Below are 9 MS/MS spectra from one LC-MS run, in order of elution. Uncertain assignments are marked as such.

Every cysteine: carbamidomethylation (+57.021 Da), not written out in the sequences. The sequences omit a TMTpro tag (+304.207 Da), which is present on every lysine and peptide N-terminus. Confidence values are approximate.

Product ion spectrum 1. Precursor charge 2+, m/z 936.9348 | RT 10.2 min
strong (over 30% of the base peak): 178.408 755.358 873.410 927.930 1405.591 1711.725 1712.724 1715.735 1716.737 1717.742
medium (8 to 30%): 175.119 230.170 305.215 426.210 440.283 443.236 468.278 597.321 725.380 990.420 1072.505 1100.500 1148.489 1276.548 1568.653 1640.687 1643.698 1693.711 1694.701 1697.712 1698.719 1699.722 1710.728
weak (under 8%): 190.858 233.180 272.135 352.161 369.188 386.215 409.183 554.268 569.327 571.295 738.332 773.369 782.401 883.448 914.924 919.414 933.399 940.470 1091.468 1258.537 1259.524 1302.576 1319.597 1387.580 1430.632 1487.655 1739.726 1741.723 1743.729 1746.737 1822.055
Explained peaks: [(175.119, "y1 +R"), (386.215, "y3 +PN"), (443.236, "y4 +G"), (571.295, "y5 +Q"), (773.369, "y6 +W(ox)"), (933.399, "y7 +C"), (990.420, "y8 +G"), (1091.468, "y9 +T"), (1148.489, "y10 +G"), (1276.548, "y11 +Q"), (1405.591, "y12 +E"), (468.278, "b1 +Y"), (597.321, "b2 +E"), (725.380, "b3 +Q"), (782.401, "b4 +G"), (883.448, "b5 +T"), (940.470, "b6 +G"), (1100.500, "b7 +C"), (1302.576, "b8 +W(ox)"), (1430.632, "b9 +Q"), (1487.655, "b10 +G"), (272.135, "y2-NH3"), (369.188, "y3-NH3"), (426.210, "y4-NH3"), (554.268, "y5-NH3"), (1258.537, "y11-H2O"), (1259.524, "y11-NH3"), (1387.580, "y12-H2O"), (440.283, "a1"), (569.327, "a2"), (1072.505, "a7"), (927.930, "precursor-H2O 2+"), (305.215, "cleaved tag")]
Candidate peptides: {"YEQGTGCW(ox)QGPNR": "90%"}
Calculated monoisotopic mass: 1871.8545 Da; Share of listed intensity explained: 34%; Backbone bonds with an ion: 11 of 12

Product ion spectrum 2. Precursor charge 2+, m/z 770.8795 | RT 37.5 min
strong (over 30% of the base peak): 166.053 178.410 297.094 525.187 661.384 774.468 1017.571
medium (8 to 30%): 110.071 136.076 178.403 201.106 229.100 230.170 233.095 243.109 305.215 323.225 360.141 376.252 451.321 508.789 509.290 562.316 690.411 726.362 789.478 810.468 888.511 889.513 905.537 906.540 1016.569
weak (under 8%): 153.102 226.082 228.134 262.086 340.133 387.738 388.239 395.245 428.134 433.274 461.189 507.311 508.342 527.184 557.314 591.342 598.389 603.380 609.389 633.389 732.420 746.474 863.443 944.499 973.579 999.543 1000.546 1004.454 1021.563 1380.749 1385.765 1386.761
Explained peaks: [(166.053, "y1 +M(ox)"), (297.094, "y2 +M"), (428.134, "y3 +M"), (525.187, "y4 +P"), (376.252, "b1 +A"), (433.274, "b2 +G"), (562.316, "b3 +E"), (661.384, "b4 +V"), (774.468, "b5 +I"), (888.511, "b6 +N"), (1016.569, "b7 +Q"), (233.095, "y2-CH4SO"), (461.189, "y4-CH4SO"), (999.543, "b7-NH3"), (633.389, "a4"), (746.474, "a5"), (360.141, "internal-PMM"), (305.215, "cleaved tag"), (889.513, "b6 iso1"), (1017.571, "b7 iso1")]
Candidate peptides: {"AGEVINQPMMM(ox)": "95%"}
Calculated monoisotopic mass: 1539.7420 Da; Share of listed intensity explained: 47%; Backbone bonds with an ion: 10 of 10

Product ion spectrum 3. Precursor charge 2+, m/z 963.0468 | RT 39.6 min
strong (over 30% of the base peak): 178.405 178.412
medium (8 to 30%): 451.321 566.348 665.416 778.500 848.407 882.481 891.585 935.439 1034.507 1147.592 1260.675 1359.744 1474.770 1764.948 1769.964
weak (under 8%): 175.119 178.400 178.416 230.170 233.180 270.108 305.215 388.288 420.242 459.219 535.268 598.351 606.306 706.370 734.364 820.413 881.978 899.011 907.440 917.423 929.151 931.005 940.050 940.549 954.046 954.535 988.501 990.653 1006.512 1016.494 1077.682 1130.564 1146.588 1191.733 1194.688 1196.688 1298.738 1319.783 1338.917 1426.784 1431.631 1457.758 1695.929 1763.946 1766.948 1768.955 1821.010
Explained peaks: [(451.321, "y1 +K"), (566.348, "y2 +D"), (665.416, "y3 +V"), (778.500, "y4 +I"), (891.585, "y5 +I"), (990.653, "y6 +V"), (1077.682, "y7 +S"), (1191.733, "y8 +N"), (1319.783, "y9 +Q"), (420.242, "b1 +D"), (535.268, "b2 +S(fo)"), (606.306, "b3 +A"), (734.364, "b4 +Q"), (848.407, "b5 +N"), (935.439, "b6 +S"), (1034.507, "b7 +V"), (1147.592, "b8 +I"), (1260.675, "b9 +I"), (1359.744, "b10 +V"), (1474.770, "b11 +D"), (917.423, "b6-H2O"), (1016.494, "b7-H2O"), (1130.564, "b8-NH3"), (1457.758, "b11-NH3"), (706.370, "a4"), (820.413, "a5"), (907.440, "a6"), (1006.512, "a7"), (954.046, "precursor-H2O 2+"), (954.535, "precursor-NH3 2+"), (305.215, "cleaved tag")]
Candidate peptides: {"DS(fo)AQNSVIIVDK": "90%"}
Calculated monoisotopic mass: 1924.0763 Da; Share of listed intensity explained: 43%; Backbone bonds with an ion: 11 of 11

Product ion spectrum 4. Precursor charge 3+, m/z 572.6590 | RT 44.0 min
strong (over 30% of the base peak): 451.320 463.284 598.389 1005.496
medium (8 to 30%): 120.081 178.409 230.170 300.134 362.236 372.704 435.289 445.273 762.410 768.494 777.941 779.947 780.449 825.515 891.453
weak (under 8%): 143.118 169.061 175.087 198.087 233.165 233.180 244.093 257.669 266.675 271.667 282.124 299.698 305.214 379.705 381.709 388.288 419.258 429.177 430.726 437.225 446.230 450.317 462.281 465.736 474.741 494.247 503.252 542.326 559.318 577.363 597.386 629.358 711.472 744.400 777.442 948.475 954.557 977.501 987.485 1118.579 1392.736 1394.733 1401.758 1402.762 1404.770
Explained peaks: [(451.320, "y1 +K"), (598.389, "y2 +F"), (299.698, "y2 2+"), (711.472, "y3 +L"), (768.494, "y4 +G"), (825.515, "y5 +G"), (954.557, "y6 +E"), (362.236, "b1 +G"), (463.284, "b2 +T"), (762.410, "b4 +PW(ox)"), (891.453, "b5 +E"), (948.475, "b6 +G"), (1005.496, "b7 +G"), (1118.579, "b8 +L"), (445.273, "b2-H2O"), (542.326, "b3-H2O"), (744.400, "b4-H2O"), (987.485, "b7-H2O"), (435.289, "a2"), (977.501, "a7"), (244.093, "internal-EGG"), (300.134, "internal-PW(ox)"), (429.177, "internal-PW(ox)E"), (120.081, "imm F"), (305.214, "cleaved tag")]
Candidate peptides: {"GTPW(ox)EGGLFK": "75%"}

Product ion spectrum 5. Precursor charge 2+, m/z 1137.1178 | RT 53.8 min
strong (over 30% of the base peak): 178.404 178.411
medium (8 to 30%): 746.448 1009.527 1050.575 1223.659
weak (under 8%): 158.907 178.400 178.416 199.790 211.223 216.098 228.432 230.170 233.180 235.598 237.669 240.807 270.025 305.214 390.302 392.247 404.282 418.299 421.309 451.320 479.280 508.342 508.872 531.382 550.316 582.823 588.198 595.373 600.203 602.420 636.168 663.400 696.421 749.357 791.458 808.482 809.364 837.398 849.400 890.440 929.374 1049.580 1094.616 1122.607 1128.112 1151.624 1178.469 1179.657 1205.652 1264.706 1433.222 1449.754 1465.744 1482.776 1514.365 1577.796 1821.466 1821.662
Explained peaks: [(451.320, "y1 +K"), (508.342, "y2 +G"), (595.373, "y3 +S"), (696.421, "y4 +T"), (1050.575, "y7 +PEQ"), (1151.624, "y8 +T"), (1264.706, "y9 +L"), (1482.776, "y10 +W(diox)"), (392.247, "b1 +S"), (479.280, "b2 +S"), (550.316, "b3 +A"), (663.400, "b4 +L"), (791.458, "b5 +Q"), (1009.527, "b6 +W(diox)"), (1122.607, "b7 +L"), (1223.659, "b8 +T"), (1449.754, "b10 +PE"), (1465.744, "y10-NH3"), (1205.652, "b8-H2O"), (1094.616, "a7"), (1128.112, "precursor-H2O 2+"), (305.214, "cleaved tag")]
Candidate peptides: {"SSALQW(diox)LTPEQTSGK": "90%"}
Calculated monoisotopic mass: 2272.2196 Da; Share of listed intensity explained: 35%; Backbone bonds with an ion: 13 of 14

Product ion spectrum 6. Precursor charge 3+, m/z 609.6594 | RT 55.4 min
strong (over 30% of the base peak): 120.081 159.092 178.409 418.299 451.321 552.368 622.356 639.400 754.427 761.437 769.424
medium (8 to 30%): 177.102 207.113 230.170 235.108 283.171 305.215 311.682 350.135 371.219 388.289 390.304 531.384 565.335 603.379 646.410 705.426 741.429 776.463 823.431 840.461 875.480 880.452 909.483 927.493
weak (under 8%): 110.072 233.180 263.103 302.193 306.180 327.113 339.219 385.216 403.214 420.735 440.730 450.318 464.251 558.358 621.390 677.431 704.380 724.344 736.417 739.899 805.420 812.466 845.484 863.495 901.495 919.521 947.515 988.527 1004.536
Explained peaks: [(451.321, "y1 +K"), (306.180, "y2 2+ +C"), (823.431, "y4 +ET(-h2o)"), (880.452, "y5 +G"), (440.730, "y5 2+"), (418.299, "b1 +I"), (531.384, "b2 +L"), (646.410, "b3 +D"), (761.437, "b4 +D"), (947.515, "b5 +W"), (1004.536, "b6 +G"), (805.420, "y4-H2O"), (403.214, "y4-H2O 2+"), (390.304, "a1"), (919.521, "a5"), (159.092, "imm W"), (305.215, "cleaved tag")]
Candidate peptides: {"ILDDWGET(-h2o)CK": "55%", "ILDDWGE(-h2o)TCK": "35%"}
Same sequence; the site is what is uncertain.

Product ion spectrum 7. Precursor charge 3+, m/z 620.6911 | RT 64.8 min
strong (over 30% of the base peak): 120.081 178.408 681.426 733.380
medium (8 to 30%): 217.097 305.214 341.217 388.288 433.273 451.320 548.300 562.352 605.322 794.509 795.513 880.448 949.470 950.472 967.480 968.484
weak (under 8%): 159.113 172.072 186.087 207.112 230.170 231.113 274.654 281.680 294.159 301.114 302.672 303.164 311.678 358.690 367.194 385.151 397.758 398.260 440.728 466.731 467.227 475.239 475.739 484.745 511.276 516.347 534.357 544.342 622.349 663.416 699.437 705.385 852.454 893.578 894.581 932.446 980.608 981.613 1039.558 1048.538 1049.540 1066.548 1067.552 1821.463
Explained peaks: [(451.320, "y1 +K"), (534.357, "y2 +T(-h2o)"), (681.426, "y3 +F"), (341.217, "y3 2+"), (794.509, "y4 +L"), (397.758, "y4 2+"), (893.578, "y5 +V"), (980.608, "y6 +S"), (433.273, "b1 +Q"), (548.300, "b2 +D"), (605.322, "b3 +G"), (733.380, "b4 +Q"), (880.448, "b5 +F"), (967.480, "b6 +S"), (1066.548, "b7 +V"), (516.347, "y2-H2O"), (663.416, "y3-H2O"), (705.385, "y10-H2O 2+"), (949.470, "b6-H2O"), (1048.538, "b7-H2O"), (852.454, "a5"), (186.087, "internal-GQ"), (231.113, "internal-FT(-h2o)"), (301.114, "internal-DGQ"), (120.081, "imm F"), (305.214, "cleaved tag")]
Candidate peptides: {"QDGQFSVLFT(-h2o)K": "90%"}
Calculated monoisotopic mass: 1859.0438 Da; Share of listed intensity explained: 51%; Backbone bonds with an ion: 10 of 10

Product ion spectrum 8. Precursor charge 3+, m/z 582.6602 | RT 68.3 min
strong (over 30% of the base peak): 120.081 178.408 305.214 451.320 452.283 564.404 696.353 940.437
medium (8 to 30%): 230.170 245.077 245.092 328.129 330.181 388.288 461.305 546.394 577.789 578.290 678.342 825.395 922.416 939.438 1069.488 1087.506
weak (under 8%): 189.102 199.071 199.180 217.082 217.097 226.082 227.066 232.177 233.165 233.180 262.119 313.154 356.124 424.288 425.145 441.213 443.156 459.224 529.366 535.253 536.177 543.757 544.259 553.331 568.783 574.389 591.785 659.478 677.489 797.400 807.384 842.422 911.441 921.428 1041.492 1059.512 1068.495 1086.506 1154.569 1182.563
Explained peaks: [(451.320, "y1 +K"), (564.404, "y2 +L"), (677.489, "y3 +I"), (452.283, "b1 +F"), (696.353, "b3 +ED"), (825.395, "b4 +E"), (922.416, "b5 +N(-nh3)"), (1069.488, "b6 +F"), (1182.563, "b7 +I"), (546.394, "y2-H2O"), (659.478, "y3-H2O"), (678.342, "b3-H2O"), (807.384, "b4-H2O"), (424.288, "a1"), (553.331, "a2"), (797.400, "a4"), (1041.492, "a6"), (1154.569, "a7"), (199.071, "internal-EN(-nh3)-CO"), (217.082, "internal-ED-CO"), (217.097, "internal-N(-nh3)F-CO"), (227.066, "internal-EN(-nh3)"), (245.077, "internal-ED"), (245.092, "internal-N(-nh3)F"), (120.081, "imm F"), (305.214, "cleaved tag")]
Candidate peptides: {"FEDEN(-nh3)FILK": "45%"}

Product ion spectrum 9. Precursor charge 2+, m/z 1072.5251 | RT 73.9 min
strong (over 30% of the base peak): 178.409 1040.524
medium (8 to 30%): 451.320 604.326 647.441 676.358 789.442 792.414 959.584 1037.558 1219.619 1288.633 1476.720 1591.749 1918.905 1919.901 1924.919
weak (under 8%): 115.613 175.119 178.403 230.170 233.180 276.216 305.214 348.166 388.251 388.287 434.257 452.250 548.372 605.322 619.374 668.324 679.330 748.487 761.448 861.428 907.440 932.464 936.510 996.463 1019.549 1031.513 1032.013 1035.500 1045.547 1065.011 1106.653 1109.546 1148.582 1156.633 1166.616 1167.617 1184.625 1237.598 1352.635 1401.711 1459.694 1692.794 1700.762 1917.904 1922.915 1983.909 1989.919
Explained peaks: [(175.119, "y1 +R"), (679.330, "y4 +WQW(kyn)"), (792.414, "y5 +L"), (907.440, "y6 +D"), (1035.500, "y7 +Q"), (1148.582, "y8 +I"), (1219.619, "y9 +A"), (1476.720, "y11 +QE"), (1591.749, "y12 +D"), (1692.794, "y13 +T"), (452.250, "b1 +M(ox)"), (668.324, "b3 +TD"), (996.463, "b6 +QEA"), (1109.546, "b7 +I"), (1237.598, "b8 +Q"), (1352.635, "b9 +D"), (348.166, "y2-NH3"), (1459.694, "y11-NH3"), (604.326, "b3-CH4SO"), (861.428, "b5-CH4SO"), (932.464, "b6-CH4SO"), (1045.547, "b7-CH4SO"), (1288.633, "b9-CH4SO"), (1401.711, "b10-CH4SO"), (1040.524, "precursor-CH4SO 2+"), (305.214, "cleaved tag")]
Candidate peptides: {"M(ox)TDQEAIQDLWQW(kyn)R": "85%", "M(ox)TDQEAIQDLW(kyn)QWR": "5%"}
Same sequence; the site is what is uncertain.
Calculated monoisotopic mass: 2143.0329 Da; Share of listed intensity explained: 41%; Backbone bonds with an ion: 10 of 13

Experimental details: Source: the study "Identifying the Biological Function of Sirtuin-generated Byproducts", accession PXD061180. This one is from Homo sapiens. Sample details: strain: HCT116; material: cell lysate; extract: soluble fraction after 48-58 °C heat gradient; multiplexed treatments: water control, O-acetyl-ADP-ribose, ADP-ribose, nicotinamide, NAD, AMP (1 mM each). Protein cleavage by trypsin. Instrument: Orbitrap Fusion Lumos (fragmentation by HCD).